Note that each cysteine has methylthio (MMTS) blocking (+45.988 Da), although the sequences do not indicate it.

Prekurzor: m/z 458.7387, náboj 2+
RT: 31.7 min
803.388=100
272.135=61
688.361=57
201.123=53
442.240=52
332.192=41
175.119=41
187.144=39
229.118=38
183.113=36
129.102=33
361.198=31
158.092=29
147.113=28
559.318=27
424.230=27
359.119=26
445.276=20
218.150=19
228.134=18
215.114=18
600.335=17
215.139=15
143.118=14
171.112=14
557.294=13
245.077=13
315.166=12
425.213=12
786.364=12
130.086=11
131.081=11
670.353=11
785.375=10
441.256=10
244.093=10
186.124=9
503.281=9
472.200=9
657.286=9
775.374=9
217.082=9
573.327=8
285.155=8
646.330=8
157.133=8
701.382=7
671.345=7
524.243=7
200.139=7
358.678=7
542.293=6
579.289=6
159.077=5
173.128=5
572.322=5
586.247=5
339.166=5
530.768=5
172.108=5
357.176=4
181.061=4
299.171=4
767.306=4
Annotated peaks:
147.113 → y1 +K
218.150 → y2 +A
332.192 → y3 +N
445.276 → y4 +L
559.318 → y5 +N
688.361 → y6 +E
803.388 → y7 +D
229.118 → b2 +LD
472.200 → b4 +EN
129.102 → y1-H2O
130.086 → y1-NH3
200.139 → y2-H2O
315.166 → y3-NH3
542.293 → y5-NH3
670.353 → y6-H2O
785.375 → y7-H2O
786.364 → y7-NH3
201.123 → a2
299.171 → int LNA
339.166 → int ENL-H2O
357.176 → int ENL
359.119 → int DEN
Interpretation: LDENLNAK
Confidence: 99%
Chemical formula: C38H65N11O15
Precursor error: -3.6 ppm
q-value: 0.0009
Order taken from the database: none

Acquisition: Organism of origin: Marchantia polymorpha. The peptides result from digestion with trypsin. MS/MS on Orbitrap Exploris 480, fragmentation by HCD.